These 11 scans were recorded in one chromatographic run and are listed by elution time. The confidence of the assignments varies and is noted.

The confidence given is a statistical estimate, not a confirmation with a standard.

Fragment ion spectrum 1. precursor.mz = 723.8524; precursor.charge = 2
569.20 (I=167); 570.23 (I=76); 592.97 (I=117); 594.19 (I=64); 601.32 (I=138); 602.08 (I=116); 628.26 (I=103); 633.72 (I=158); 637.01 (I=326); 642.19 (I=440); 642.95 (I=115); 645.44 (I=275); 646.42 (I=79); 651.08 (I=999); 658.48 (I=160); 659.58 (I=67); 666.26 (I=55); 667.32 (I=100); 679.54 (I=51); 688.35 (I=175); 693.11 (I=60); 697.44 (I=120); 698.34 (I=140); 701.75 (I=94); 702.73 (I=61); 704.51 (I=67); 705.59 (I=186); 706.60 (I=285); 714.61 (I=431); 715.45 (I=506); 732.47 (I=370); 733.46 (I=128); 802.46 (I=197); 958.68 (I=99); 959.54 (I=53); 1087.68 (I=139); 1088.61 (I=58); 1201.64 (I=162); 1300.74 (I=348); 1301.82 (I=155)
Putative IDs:
1) LNRNFSPEENVQ (near certain, 99%)
Share of listed intensity explained: 63%
Precursor neutral mass: 1445.690 Da
Stretches of unproven order: N2-F5, P7-E8
Explained peaks: 628.26 (b5-17); 645.44 (b5); 646.42 (b5 iso1); 651.08 (b11(2+)); 658.48 (y11-18(2+)); 667.32 (y11(2+)); 697.44 (y6-18); 698.34 (y6-17); 704.51 (a6); 714.61 (precursor-18(2+)); 715.45 (y6); 732.47 (b6); 733.46 (b6 iso1); 802.46 (y7); 958.68 (b8); 959.54 (b8 iso1); 1087.68 (b9); 1088.61 (b9 iso1); 1201.64 (b10); 1300.74 (b11); 1301.82 (b11 iso1)

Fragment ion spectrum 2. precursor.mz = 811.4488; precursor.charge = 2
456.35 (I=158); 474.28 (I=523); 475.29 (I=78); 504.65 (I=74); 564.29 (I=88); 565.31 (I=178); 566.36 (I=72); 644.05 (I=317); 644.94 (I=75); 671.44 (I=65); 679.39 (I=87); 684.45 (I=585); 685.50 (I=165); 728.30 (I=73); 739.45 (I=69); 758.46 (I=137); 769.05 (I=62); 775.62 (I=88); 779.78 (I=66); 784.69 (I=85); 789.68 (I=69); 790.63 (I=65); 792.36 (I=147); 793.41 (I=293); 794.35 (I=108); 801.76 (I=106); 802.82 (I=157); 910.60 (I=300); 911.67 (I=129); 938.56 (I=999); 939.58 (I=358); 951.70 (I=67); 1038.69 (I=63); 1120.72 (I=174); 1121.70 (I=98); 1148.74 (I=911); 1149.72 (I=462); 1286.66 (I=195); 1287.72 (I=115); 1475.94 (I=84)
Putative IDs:
1) [+26.0157]-RSGASVSGPIPLPTEK (long shot, 30%)
2) anything else (likely, 70%)
Precursor neutral mass: 1620.883 Da
Explained peaks: 456.35 (y4-18); 474.28 (y4); 475.29 (y4 iso1); 671.44 (b7); 684.45 (y6); 685.50 (y6 iso1); 728.30 (b8); 802.82 (precursor-18(2+)); 938.56 (b10); 939.58 (b10 iso1); 951.70 (y9); 1038.69 (y10); 1120.72 (y11-17 or a12); 1148.74 (b12); 1149.72 (b12 iso1); 1475.94 (b15)

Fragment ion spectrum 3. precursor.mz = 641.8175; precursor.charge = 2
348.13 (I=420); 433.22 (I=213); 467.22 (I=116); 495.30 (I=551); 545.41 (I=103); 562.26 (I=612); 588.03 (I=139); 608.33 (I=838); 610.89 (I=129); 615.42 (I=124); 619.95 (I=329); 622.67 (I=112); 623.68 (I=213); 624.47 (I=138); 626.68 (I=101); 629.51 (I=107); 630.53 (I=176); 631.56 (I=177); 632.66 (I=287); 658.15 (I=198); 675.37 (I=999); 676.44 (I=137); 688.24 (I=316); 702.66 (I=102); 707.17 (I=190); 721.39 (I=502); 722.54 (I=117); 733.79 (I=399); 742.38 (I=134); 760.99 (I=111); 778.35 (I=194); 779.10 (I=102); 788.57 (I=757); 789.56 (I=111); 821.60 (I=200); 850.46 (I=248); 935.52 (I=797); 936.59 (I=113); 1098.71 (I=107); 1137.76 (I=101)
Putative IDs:
1) [+26.0157]-TGYFLLEDGNK (very likely, 90%)
Share of listed intensity explained: 64%
Precursor neutral mass: 1281.620 Da
Stretches of unproven order: T1-G2, D8-K11
Explained peaks: 348.13 (b3); 433.22 (y4); 467.22 (a4); 495.30 (b4); 562.26 (y5); 608.33 (b5); 632.66 (precursor-18(2+)); 675.37 (y6); 676.44 (y6 iso1); 721.39 (b6); 722.54 (b6 iso1); 788.57 (y7); 789.56 (y7 iso1); 850.46 (b7); 935.52 (y8); 936.59 (y8 iso1); 1098.71 (y9)

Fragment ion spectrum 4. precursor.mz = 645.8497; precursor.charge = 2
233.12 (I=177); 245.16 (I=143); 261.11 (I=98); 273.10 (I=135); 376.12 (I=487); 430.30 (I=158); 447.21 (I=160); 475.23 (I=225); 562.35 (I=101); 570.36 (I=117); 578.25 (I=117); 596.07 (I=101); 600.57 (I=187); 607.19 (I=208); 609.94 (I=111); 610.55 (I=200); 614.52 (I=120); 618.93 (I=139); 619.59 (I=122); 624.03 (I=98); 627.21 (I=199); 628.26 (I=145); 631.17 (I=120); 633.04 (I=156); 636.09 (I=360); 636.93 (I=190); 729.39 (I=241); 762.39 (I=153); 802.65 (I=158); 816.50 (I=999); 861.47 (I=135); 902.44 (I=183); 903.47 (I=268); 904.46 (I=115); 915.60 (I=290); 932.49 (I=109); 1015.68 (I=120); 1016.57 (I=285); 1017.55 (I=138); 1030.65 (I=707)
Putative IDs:
1) [+26.0157]-AYDVSEAVALVK (likely, 75%)
2) anything else (long shot, 25%)
Precursor neutral mass: 1289.685 Da
Explained peaks: 233.12 (a2); 261.11 (b2); 376.12 (b3); 430.30 (y4); 447.21 (a4); 475.23 (b4); 562.35 (b5); 600.57 (y6); 729.39 (y7); 762.39 (b7); 816.50 (y8); 861.47 (b8); 915.60 (y9); 932.49 (b9); 1030.65 (y10)

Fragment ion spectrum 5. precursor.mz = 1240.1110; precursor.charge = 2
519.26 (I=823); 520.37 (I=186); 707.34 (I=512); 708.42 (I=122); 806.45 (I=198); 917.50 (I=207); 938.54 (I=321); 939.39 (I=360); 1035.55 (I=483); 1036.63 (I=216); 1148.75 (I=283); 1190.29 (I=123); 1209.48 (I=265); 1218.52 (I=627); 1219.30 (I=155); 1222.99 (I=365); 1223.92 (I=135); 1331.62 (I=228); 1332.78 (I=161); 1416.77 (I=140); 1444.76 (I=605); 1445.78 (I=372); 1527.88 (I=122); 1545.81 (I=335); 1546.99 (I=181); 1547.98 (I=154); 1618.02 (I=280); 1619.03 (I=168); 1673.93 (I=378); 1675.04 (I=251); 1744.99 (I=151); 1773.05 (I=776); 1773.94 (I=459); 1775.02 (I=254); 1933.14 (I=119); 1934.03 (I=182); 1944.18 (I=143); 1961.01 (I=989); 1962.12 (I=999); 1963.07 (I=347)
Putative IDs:
1) TTANTDEEARELLTQVGMPFQK (very likely, 90%)
Share of listed intensity explained: 79%
Precursor neutral mass: 2478.207 Da
Stretches of unproven order: T1-D6, A9-E11, G17-M18, P19-K22
Explained peaks: 519.26 (y4); 520.37 (y4 iso1); 707.34 (y6); 708.42 (y6 iso1); 806.45 (y7); 917.50 (y8-17); 938.54 (y16(2+)); 1035.55 (y9); 1036.63 (y9 iso1); 1148.75 (y10); 1218.52 (b11); 1331.62 (b12); 1332.78 (b12 iso1); 1416.77 (a13); 1444.76 (b13); 1445.78 (b13 iso1); 1527.88 (b14-18); 1545.81 (b14); 1618.02 (y14); 1619.03 (y14 iso1); 1673.93 (b15); 1675.04 (b15 iso1); 1744.99 (a16); 1773.05 (b16); 1773.94 (b16 iso1); 1961.01 (b18); 1962.12 (b18 iso1)

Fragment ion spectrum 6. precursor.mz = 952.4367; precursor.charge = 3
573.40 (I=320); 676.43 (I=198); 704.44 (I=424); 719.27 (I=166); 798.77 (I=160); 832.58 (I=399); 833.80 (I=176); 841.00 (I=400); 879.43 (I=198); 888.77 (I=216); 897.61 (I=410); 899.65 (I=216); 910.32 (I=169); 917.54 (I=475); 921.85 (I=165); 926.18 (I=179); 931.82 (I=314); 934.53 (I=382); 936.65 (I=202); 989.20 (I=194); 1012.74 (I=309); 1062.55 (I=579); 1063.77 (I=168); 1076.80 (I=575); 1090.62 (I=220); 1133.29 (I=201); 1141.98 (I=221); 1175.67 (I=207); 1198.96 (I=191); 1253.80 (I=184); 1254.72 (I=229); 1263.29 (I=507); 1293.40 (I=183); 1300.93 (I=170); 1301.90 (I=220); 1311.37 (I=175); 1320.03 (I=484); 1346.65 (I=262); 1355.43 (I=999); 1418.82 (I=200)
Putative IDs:
1) C[+57.0215]RN[+0.9840]DEPYTTDAINEITEQMNQLAK (toss-up, 50%)
2) C[+57.0215]R[+0.9840]NDEPYTTDAINEITEQMNQLAK (toss-up, 45%)
Precursor neutral mass: 2854.288 Da
Explained peaks (best match): 573.40 (y5); 676.43 (b5); 704.44 (y6); 719.27 (b12(2+)); 832.58 (y7); 841.00 (b14(2+)); 897.61 (b15(2+)); 910.32 (y16(2+)); 1012.74 (b17(2+)); 1062.55 (y9); 1076.80 (b18(2+)); 1090.62 (y19(2+)); 1141.98 (b19(2+)); 1175.67 (y10); 1198.96 (b20(2+)); 1263.29 (b21(2+)); 1320.03 (b22(2+)); 1355.43 (b23(2+)); 1418.82 (y12)

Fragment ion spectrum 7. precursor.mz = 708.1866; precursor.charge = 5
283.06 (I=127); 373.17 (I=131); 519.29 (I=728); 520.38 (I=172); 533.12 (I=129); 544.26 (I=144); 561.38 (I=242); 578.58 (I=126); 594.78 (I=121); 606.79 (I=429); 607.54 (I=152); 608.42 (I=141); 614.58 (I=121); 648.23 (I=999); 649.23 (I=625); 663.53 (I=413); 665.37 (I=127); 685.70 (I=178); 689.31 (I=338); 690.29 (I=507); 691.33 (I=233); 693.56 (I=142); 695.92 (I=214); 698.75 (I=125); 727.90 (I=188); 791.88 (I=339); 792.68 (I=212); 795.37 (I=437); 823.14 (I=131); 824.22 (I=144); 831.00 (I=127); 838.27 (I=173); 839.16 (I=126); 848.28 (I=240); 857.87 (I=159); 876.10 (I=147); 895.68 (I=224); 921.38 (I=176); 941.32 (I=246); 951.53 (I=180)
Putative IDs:
1) QAAAEGKPVLGVC[+57.0215]NGFQILQELGLLPGAMRRNK at M+1 (likely, 70%)
2) QAAAEGKPVLGVC[+57.0215]N[+0.9840]GFQILQELGLLPGAMRRNK (long shot, 20%)
Precursor neutral mass: 3535.897 Da (M+1 peak)
Explained peaks (best match): 561.38 (b12(2+)); 578.58 (y10(2+)); 606.79 (y11(2+)); 663.53 (y12(2+)); 727.90 (y13(2+)); 895.68 (y24(3+))

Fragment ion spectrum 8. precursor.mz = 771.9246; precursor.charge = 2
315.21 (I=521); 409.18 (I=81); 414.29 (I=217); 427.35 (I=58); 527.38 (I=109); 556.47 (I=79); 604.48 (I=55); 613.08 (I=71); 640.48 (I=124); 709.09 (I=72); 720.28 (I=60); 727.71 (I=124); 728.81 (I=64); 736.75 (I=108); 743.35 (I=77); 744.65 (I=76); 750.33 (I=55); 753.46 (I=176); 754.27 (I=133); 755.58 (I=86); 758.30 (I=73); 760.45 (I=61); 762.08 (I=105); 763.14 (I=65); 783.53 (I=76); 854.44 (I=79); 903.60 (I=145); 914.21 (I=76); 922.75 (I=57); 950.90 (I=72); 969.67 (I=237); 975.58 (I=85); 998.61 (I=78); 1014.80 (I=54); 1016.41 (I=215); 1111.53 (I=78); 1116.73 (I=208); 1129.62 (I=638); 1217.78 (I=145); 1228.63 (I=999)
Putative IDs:
1) [+26.0157]-EGLTFDDVLLVPAK (very likely, 85%)
2) anything else (long shot, 15%)
Share of listed intensity explained: 68%
Precursor neutral mass: 1541.835 Da
Stretches of unproven order: E1-L3, D7-V8, P12-K14
Explained peaks: 315.21 (y3); 409.18 (b4-18); 414.29 (y4); 427.35 (b4); 527.38 (y5); 556.47 (b5-18); 640.48 (y6); 854.44 (y8); 903.60 (b8); 969.67 (y9); 998.61 (b9-18); 1016.41 (b9); 1111.53 (b10-18); 1116.73 (y10); 1129.62 (b10); 1217.78 (y11); 1228.63 (b11)

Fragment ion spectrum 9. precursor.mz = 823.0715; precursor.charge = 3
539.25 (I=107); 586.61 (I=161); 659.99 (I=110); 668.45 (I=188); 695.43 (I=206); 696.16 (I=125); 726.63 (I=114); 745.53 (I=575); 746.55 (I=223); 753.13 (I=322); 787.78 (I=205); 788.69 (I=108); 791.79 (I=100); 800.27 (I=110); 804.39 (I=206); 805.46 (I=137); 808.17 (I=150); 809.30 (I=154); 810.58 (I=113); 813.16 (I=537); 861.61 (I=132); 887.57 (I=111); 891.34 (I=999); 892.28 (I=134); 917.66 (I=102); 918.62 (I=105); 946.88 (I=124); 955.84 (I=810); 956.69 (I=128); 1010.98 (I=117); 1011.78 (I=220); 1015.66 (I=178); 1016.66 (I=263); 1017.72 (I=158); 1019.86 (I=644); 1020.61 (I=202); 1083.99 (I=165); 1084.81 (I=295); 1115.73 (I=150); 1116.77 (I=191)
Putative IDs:
1) EGLEQEFEDAFRQAAPIISGMK at M+1 (near certain, 99%)
Share of listed intensity explained: 53%
Precursor neutral mass: 2466.193 Da (M+1 peak)
Stretches of unproven order: E1-L3, F7-E8, P16-K22
Explained peaks: 539.25 (b5-18 or b9(2+)); 586.61 (y11(2+)); 659.99 (y12(2+)); 695.43 (y13(2+)); 726.63 (b12(2+)); 745.53 (y7); 746.55 (y7 iso1); 753.13 (y14(2+)); 861.61 (b15(2+)); 887.57 (y9); 891.34 (y16(2+)); 955.84 (y17(2+)); 1015.66 (y10); 1019.86 (y18(2+)); 1083.99 (y19(2+))

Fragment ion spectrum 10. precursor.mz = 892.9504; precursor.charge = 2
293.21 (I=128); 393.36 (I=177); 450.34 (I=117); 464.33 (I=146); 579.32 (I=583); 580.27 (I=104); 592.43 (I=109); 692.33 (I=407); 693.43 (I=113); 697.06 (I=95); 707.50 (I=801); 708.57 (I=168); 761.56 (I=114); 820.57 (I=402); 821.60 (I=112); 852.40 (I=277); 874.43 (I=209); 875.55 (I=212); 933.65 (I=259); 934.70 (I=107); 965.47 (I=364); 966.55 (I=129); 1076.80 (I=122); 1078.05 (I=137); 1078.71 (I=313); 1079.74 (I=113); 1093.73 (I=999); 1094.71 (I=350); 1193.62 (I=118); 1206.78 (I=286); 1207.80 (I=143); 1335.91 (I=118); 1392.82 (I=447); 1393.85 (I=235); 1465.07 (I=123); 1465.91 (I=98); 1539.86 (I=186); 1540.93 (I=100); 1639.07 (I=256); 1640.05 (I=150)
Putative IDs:
1) [+26.0157]-FFEEIC[+57.0215]LLDQAFVK (very likely, 90%)
Share of listed intensity explained: 92%
Precursor neutral mass: 1783.886 Da
Stretches of unproven order: F1-F2
Explained peaks: 293.21 (a2); 393.36 (y3); 450.34 (b3); 464.33 (y4); 579.32 (b4); 580.27 (b4 iso1); 592.43 (y5); 692.33 (b5); 693.43 (b5 iso1); 707.50 (y6); 708.57 (y6 iso1); 820.57 (y7); 821.60 (y7 iso1); 852.40 (b6); 933.65 (y8); 934.70 (y8 iso1); 965.47 (b7); 966.55 (b7 iso1); 1076.80 (y9-17); 1078.71 (b8); 1079.74 (b8 iso1); 1093.73 (y9); 1094.71 (y9 iso1); 1193.62 (b9); 1206.78 (y10); 1207.80 (y10 iso1); 1335.91 (y11); 1392.82 (b11); 1393.85 (b11 iso1); 1465.07 (y12); 1465.91 (y12 iso1); 1539.86 (b12); 1540.93 (b12 iso1); 1639.07 (b13); 1640.05 (b13 iso1)

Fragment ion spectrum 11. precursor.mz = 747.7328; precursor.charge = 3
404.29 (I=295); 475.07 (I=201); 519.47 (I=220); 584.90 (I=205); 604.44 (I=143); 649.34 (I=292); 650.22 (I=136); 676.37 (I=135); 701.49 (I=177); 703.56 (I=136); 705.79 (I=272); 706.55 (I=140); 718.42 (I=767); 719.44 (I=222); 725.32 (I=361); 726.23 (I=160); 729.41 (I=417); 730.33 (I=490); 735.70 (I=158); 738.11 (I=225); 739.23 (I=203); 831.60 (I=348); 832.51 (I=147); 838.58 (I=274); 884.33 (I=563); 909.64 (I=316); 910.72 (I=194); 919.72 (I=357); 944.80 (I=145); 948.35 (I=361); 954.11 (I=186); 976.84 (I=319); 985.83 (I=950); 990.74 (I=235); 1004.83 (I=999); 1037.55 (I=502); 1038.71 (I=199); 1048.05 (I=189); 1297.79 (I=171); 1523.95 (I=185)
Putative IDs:
1) [+57.0215]-LTPEQIVAGAMELLNEAGISK (toss-up, 40%)
2) LTPE[+57.0215]QIVAGAMELLNEAGISK (long shot, 20%)
3) anything else (toss-up, 40%)
Precursor neutral mass: 2240.177 Da
Explained peaks (best match): 404.29 (y4); 519.47 (b10(2+)); 584.90 (b11(2+)); 604.44 (y6); 649.34 (b12(2+)); 701.49 (y7-17); 705.79 (b13(2+)); 718.42 (y7); 719.44 (y7 iso1); 831.60 (y8); 832.51 (y8 iso1); 838.58 (b7); 884.33 (b16(2+)); 909.64 (b8); 910.72 (b8 iso1); 919.72 (b17(2+)); 944.80 (y9); 948.35 (b18(2+)); 985.83 (y19(2+)); 1004.83 (b19(2+)); 1037.55 (b10); 1038.71 (b10 iso1); 1048.05 (b20(2+)); 1297.79 (b12); 1523.95 (b14)

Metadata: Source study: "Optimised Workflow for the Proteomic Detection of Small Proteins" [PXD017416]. Material from Bacillus subtilis subsp. subtilis str. 168 was analysed. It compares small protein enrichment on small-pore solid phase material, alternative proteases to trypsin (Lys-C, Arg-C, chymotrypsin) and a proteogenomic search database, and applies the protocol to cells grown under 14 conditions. The sample: strain: 168 trp+; material: cells (intracellular proteins); extract: Lys-C digest; method: LTQ Orbitrap Elite, CID. The digestion used trypsin. Fragmentation was carried out by CID. Expect fragment mass errors of up to 0.5 m/z.